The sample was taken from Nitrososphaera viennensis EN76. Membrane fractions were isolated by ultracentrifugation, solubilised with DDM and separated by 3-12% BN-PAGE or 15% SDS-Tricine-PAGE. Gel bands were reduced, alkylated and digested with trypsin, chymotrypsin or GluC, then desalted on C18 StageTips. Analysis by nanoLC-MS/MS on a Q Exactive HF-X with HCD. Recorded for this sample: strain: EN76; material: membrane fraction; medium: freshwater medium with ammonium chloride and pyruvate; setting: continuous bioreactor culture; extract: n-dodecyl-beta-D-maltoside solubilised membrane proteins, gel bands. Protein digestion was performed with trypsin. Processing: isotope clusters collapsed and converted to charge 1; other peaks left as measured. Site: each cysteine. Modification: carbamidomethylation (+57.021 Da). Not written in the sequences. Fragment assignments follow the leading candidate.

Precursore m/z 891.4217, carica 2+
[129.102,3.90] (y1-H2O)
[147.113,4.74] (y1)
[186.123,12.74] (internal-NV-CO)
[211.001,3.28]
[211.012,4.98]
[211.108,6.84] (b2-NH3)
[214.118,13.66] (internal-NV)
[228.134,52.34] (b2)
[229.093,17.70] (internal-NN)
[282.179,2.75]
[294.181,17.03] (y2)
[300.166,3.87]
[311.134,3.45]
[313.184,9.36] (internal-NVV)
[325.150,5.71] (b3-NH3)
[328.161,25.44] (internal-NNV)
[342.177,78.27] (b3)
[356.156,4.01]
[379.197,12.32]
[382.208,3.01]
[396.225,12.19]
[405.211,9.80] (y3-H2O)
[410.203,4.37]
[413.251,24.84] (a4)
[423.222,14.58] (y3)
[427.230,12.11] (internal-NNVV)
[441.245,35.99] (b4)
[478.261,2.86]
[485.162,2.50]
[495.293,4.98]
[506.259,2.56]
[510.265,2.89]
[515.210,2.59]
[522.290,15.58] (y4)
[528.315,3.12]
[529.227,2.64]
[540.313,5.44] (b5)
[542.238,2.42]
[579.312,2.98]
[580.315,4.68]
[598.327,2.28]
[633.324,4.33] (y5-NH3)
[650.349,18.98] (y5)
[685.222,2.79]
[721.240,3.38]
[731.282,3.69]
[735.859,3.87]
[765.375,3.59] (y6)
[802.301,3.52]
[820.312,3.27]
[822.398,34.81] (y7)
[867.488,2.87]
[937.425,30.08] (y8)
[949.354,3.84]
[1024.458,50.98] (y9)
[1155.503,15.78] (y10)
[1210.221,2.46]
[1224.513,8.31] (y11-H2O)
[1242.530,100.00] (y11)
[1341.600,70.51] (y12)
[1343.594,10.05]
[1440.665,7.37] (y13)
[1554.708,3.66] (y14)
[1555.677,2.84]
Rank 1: INNVVSMSDGDQVEFK (prob. 99%)
Chemical formula: C75H120N20O28S
Mass error: -0.7 ppm
Intensity explained: 84%
Cleavages seen: 14 of 15
From protein: Uncharacterized protein (NVIE_016740, A0A060HS03)
Position in protein: 558-573
Measured neutral mass: 1780.829 Da
Stretches of unproven order: I1-N2